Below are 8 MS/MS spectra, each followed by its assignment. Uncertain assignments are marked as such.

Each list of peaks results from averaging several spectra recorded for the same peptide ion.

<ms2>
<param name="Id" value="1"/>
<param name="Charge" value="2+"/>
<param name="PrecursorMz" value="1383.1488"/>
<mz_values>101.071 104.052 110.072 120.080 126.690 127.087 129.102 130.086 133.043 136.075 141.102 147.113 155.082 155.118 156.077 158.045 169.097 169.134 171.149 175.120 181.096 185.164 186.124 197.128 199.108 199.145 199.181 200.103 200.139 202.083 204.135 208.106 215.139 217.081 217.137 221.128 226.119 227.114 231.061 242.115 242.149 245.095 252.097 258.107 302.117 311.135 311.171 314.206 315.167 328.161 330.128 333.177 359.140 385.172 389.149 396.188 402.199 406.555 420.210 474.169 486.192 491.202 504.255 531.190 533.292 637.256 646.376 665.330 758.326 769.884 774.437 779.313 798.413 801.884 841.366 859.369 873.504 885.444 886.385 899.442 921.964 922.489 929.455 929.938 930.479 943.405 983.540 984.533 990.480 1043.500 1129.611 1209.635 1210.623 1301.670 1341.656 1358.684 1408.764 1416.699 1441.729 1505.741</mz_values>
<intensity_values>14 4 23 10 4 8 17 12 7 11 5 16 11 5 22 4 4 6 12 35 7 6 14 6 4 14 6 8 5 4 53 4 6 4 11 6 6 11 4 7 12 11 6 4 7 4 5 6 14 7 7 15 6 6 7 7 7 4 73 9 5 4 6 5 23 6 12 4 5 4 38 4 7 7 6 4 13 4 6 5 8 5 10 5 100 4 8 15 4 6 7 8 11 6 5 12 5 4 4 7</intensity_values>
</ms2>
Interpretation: ATGM[Oxidation]NVNAMLSGPM[Oxidation]GGDQQVGALISEGK
Confidence in the match: highly likely, 85%
Competing matches: ATGM[Oxidation]NVNAM[Oxidation]LSGPMGGDQQVGALISEGK, less likely, 15%
The doubt is over which residue is modified.
Backbone bonds with an ion: 13 of 27; Order not fixed by the main ion series: A1-G12, G16-D17, G21-A22
Identified fragments (first sequence): {"101.07": "imm. Q", "104.05": "imm. M", "129.10": "y1-H2O", "130.09": "y1-NH3", "147.11": "y1", "155.08": "b2-H2O", "186.12": "y2-H2O", "204.14": "y2", "217.08": "int(SE)", "242.12": "int(SGP)", "242.15": "int(GAL)", "245.10": "int(PM[Oxidation])", "302.12": "int(GPM[Oxidation])", "314.21": "int(LIS)", "315.17": "y3-H2O", "328.16": "int(NVN)", "333.18": "y3", "359.14": "b4-H2O", "389.15": "int(SGPM[Oxidation])", "402.20": "y4-H2O", "420.21": "y4", "474.17": "b5-NH3", "533.29": "y5", "646.38": "y6", "769.88": "y16-CH4SO++", "774.44": "y8", "801.88": "y16++", "873.50": "y9", "983.54": "y10-H2O", "984.53": "y10-NH3", "1129.61": "y11", "1301.67": "y13", "1341.66": "y14-NH3", "1358.68": "y14", "1441.73": "y15-CH4SO", "1505.74": "y15"}

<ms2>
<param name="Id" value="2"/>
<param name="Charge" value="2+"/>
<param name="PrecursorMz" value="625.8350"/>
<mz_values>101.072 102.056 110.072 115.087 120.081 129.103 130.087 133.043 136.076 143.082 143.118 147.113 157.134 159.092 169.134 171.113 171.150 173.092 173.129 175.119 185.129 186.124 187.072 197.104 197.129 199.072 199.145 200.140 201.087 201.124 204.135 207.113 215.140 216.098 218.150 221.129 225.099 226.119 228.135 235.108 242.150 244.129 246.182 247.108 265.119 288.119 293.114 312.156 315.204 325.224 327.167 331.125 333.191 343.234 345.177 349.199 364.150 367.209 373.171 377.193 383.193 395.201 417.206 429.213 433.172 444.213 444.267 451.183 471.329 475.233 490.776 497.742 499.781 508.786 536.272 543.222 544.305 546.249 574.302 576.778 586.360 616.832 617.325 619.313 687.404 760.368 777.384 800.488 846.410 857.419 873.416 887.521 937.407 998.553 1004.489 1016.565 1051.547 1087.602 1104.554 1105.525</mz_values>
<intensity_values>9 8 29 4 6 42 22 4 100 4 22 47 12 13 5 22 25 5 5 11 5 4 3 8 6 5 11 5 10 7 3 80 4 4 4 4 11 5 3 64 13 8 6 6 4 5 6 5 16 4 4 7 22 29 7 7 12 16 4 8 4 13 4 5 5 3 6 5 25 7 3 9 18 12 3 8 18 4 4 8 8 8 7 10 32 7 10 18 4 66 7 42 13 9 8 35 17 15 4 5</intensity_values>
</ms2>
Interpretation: YAQ[Deamidated]SLTDKPVK
Confidence in the match: almost certain, 99%
Backbone bonds with an ion: 10 of 10; Order not fixed by the main ion series: none
Identified fragments: {"129.10": "y1-H2O", "130.09": "y1-NH3", "136.08": "imm. Y", "147.11": "y1", "169.13": "int(PV-CO)", "173.09": "int(AQ[Deamidated]-CO)", "173.13": "int(SL-CO)", "197.13": "int(PV)", "201.09": "int(AQ[Deamidated])", "201.12": "int(SL)", "207.11": "a2", "215.14": "int(LT)", "235.11": "b2", "244.13": "int(DK)", "246.18": "y2", "288.12": "int(AQ[Deamidated]S)", "325.22": "y3-H2O", "327.17": "int(TDK-H2O)", "343.23": "y3", "345.18": "int(TDK)", "364.15": "b3", "433.17": "b4-H2O", "444.27": "y8++", "451.18": "b4", "471.33": "y4", "499.78": "y9-H2O++", "508.79": "y9++", "544.31": "y10++", "586.36": "y5", "616.83": "parent-H2O++", "617.33": "parent-NH3++", "687.40": "y6", "800.49": "y7", "887.52": "y8", "998.55": "y9-H2O", "1016.57": "y9", "1087.60": "y10", "1104.55": "b10"}

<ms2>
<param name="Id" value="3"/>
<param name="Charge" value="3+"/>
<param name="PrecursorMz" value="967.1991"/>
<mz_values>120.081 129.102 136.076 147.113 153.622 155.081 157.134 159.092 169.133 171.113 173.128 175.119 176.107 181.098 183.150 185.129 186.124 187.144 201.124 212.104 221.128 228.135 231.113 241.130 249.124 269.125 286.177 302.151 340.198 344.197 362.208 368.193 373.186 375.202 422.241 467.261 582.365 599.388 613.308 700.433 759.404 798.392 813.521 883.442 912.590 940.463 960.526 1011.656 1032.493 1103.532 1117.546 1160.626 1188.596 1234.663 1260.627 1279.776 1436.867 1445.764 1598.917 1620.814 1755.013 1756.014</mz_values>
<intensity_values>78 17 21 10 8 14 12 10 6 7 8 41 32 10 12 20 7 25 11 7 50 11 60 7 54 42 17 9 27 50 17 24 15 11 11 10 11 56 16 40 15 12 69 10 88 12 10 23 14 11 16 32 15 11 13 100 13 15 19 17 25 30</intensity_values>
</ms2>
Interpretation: FTIAASFGNVHGVYK[Formyl]PGNVVLTPTILR
Confidence in the match: highly likely, 90%
Backbone bonds with an ion: 11 of 26; Order not fixed by the main ion series: F1-T2, A4-H11, G12-V13, Y14-K15, P16-N18, P23-L26
Identified fragments: {"120.08": "imm. F", "136.08": "imm. Y", "155.08": "int(PG)", "157.13": "int(IA-CO)", "175.12": "y1", "185.13": "int(IA)", "221.13": "a2", "231.11": "b2-H2O", "249.12": "b2", "269.13": "int(PGN)", "286.18": "int(TIA)", "344.20": "b3-H2O", "362.21": "b3", "368.19": "int(PGNV)", "467.26": "int(PGNVV)", "582.37": "y5-NH3", "599.39": "y5", "700.43": "y6", "813.52": "y7", "912.59": "y8", "1011.66": "y9", "1279.78": "y12", "1598.92": "y14", "1620.81": "b15", "1755.01": "y16", "1756.01": "y16 isotope"}

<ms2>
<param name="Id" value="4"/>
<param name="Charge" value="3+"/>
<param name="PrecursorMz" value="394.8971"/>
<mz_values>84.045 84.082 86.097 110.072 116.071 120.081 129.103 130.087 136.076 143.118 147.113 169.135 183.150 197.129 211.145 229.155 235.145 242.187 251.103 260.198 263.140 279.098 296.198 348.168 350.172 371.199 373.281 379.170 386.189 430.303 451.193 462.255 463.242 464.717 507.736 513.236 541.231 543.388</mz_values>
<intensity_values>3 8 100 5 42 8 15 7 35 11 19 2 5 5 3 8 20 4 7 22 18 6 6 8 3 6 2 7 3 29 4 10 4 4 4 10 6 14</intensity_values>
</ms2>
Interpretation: YVDYVLGILK
Confidence in the match: almost certain, 99%
Backbone bonds with an ion: 7 of 9; Order not fixed by the main ion series: Y1-V2, D3-Y4
Identified fragments: {"84.08": "imm. K-NH3", "86.10": "imm. L/I", "129.10": "y1-H2O", "130.09": "y1-NH3", "136.08": "imm. Y", "147.11": "y1", "235.15": "a2", "242.19": "y2-H2O", "251.10": "int(DY-CO)", "260.20": "y2", "263.14": "b2", "279.10": "int(DY)", "350.17": "a3", "373.28": "y3", "430.30": "y4", "513.24": "a4", "541.23": "b4", "543.39": "y5"}

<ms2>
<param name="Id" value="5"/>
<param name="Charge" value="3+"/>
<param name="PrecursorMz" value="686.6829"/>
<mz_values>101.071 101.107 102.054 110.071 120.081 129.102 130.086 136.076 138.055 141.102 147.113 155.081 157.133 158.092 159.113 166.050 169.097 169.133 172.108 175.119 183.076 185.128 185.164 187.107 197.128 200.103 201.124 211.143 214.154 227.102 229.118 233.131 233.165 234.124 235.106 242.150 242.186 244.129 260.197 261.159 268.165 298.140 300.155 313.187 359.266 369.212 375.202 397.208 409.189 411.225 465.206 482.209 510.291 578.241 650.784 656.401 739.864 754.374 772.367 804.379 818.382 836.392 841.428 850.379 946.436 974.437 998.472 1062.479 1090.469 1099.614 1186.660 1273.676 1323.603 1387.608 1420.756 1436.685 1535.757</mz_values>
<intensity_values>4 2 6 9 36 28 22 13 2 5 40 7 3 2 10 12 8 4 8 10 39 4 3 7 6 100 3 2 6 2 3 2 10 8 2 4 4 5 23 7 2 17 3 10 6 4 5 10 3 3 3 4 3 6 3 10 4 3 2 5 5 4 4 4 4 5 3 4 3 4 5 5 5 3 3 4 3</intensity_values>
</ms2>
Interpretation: AQIFNFSSGPAM[Oxidation]LPAEVLK plus a sodium ion in place of a proton (+21.982 Da), site not determined
Confidence in the match: highly likely, 90%
Identified fragments: {"101.07": "imm. Q", "101.11": "imm. K", "120.08": "imm. F", "129.10": "y1-H2O", "130.09": "y1-NH3", "141.10": "int(PA-CO)", "147.11": "y1", "155.08": "int(GP)", "169.10": "int(PA)", "172.11": "a2", "183.08": "b2-NH3", "200.10": "b2", "211.14": "int(LP)", "214.15": "int(QI-CO)", "233.17": "int(IF-CO)", "235.11": "int(FS)", "242.15": "int(QI)", "242.19": "y2-H2O", "260.20": "y2", "261.16": "int(IF)", "313.19": "b3", "359.27": "y3", "375.20": "int(IFN)", "409.19": "int(FNF)", "510.29": "y4", "1099.61": "y11-CH4SO", "1186.66": "y12-CH4SO", "1273.68": "y13-CH4SO", "1420.76": "y14-CH4SO"}

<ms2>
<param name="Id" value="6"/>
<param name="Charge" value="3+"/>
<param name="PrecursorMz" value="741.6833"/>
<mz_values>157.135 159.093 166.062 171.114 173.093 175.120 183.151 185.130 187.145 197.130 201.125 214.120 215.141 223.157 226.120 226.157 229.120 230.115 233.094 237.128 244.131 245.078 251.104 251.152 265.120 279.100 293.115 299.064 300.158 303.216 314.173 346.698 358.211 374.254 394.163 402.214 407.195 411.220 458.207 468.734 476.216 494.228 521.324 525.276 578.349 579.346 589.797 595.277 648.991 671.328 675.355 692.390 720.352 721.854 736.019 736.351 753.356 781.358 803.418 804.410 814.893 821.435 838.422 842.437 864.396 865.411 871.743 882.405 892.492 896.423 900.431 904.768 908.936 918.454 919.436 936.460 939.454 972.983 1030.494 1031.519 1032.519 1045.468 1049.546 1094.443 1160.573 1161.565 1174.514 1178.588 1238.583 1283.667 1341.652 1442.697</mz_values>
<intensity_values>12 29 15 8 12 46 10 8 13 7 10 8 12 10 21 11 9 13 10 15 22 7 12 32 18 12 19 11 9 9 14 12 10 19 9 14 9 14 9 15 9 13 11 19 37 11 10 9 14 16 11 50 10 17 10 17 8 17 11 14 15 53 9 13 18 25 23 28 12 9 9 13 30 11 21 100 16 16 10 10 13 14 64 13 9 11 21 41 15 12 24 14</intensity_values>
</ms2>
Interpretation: YDKSTWTYELDENGFAKR
Confidence in the match: almost certain, 99%
Backbone bonds with an ion: 17 of 17; Order not fixed by the main ion series: none
Identified fragments: {"159.09": "imm. W", "175.12": "y1", "201.13": "int(LD-CO)", "229.12": "int(LD)", "237.13": "int(TY-CO)", "244.13": "int(DK)", "245.08": "int(DE)", "251.10": "a2", "265.12": "int(TY)", "279.10": "b2", "293.12": "int(YE)", "303.22": "y2", "346.70": "y6++", "374.25": "y3", "394.16": "int(TYE)", "402.21": "y7-H2O++", "407.20": "b3", "411.22": "y7++", "468.73": "y8++", "476.22": "b4-H2O", "494.23": "b4", "521.32": "y4", "525.28": "y9++", "578.35": "y5", "579.35": "y5 isotope", "589.80": "y10++", "595.28": "b5", "648.99": "y16+++", "671.33": "y11++", "692.39": "y6", "721.85": "y12++", "736.02": "parent-NH3+++", "736.35": "parent-NH3+++ isotope", "753.36": "a6", "781.36": "b6", "803.42": "y7-H2O", "804.41": "y7-NH3", "814.89": "y13++", "821.44": "y7", "864.40": "b7-H2O", "865.41": "y14++", "882.41": "b7", "908.94": "y15++", "918.45": "y8-H2O", "919.44": "y8-NH3", "936.46": "y8", "972.98": "y16++", "1030.49": "y17++", "1032.52": "y9-NH3", "1045.47": "b8", "1049.55": "y9", "1160.57": "y10-H2O", "1161.57": "y10-NH3", "1174.51": "b9", "1178.59": "y10", "1341.65": "y11", "1442.70": "y12"}

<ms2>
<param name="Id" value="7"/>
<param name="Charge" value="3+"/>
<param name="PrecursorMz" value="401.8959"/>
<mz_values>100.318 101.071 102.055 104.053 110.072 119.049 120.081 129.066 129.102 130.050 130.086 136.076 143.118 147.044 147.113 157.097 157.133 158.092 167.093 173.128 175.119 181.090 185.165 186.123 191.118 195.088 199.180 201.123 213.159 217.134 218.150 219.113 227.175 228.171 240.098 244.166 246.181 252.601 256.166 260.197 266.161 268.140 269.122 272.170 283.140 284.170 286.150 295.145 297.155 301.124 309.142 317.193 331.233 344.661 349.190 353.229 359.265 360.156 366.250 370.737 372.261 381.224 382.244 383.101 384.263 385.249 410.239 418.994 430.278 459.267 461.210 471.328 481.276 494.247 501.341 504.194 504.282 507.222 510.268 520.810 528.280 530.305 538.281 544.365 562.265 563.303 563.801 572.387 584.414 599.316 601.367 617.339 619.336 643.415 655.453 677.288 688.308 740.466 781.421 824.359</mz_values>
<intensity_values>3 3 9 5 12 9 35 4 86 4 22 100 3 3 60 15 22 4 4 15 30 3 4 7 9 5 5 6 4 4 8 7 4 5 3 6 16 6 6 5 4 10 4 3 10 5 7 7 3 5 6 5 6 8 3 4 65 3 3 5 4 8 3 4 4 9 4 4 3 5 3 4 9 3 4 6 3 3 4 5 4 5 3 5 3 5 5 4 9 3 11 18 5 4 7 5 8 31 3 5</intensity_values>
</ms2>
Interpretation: YN[Deamidated]GKPAAGIAIK
Confidence in the match: almost certain, 99%
Backbone bonds with an ion: 7 of 11; Order not fixed by the main ion series: N2-K4, G8-I9
Identified fragments: {"129.10": "y1-H2O", "130.09": "y1-NH3", "136.08": "imm. Y", "147.11": "y1", "260.20": "y2", "297.16": "int(PAAG)", "331.23": "y3", "370.74": "y8++", "410.24": "int(PAAGI)", "481.28": "int(PAAGIA)", "501.34": "y5", "520.81": "y11++", "643.42": "y7", "740.47": "y8"}

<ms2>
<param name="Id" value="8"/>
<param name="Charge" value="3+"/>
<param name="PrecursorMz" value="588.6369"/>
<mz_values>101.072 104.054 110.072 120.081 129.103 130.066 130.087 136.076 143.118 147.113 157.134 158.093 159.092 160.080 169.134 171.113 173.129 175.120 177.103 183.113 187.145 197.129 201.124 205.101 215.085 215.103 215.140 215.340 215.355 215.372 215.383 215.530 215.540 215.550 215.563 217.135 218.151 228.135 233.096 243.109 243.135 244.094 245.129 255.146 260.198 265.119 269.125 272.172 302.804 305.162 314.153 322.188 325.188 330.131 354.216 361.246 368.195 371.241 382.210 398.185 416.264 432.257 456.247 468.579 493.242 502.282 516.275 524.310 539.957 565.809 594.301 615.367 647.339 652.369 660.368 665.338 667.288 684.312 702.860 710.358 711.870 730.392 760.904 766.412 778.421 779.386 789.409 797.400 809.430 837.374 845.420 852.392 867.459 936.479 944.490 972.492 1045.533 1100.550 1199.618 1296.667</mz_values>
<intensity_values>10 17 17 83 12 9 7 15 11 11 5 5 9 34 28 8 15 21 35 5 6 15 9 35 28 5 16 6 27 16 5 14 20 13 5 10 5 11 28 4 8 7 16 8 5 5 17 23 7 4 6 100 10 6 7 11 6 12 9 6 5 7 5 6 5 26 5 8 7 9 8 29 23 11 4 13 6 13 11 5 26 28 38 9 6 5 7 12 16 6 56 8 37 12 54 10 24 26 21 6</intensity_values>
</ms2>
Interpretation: WTQPGN[Deamidated]IVTNGAYTLK
Confidence in the match: more likely than not, 65%
Competing matches: WTQPGNIVTN[Deamidated]GAYTLK, less likely, 25%
The doubt is over which residue is modified.
Identified fragments (first sequence): {"101.07": "imm. Q", "129.10": "y1-H2O", "130.09": "y1-NH3", "136.08": "imm. Y", "147.11": "y1", "159.09": "imm. W", "260.20": "y2", "361.25": "y3", "398.19": "b3-H2O", "524.31": "y4", "652.37": "y6", "667.29": "b6-H2O", "766.41": "y7", "789.41": "y15++", "867.46": "y8"}

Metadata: The origin of the sample is Escherichia coli. Fragmentation method: HCD.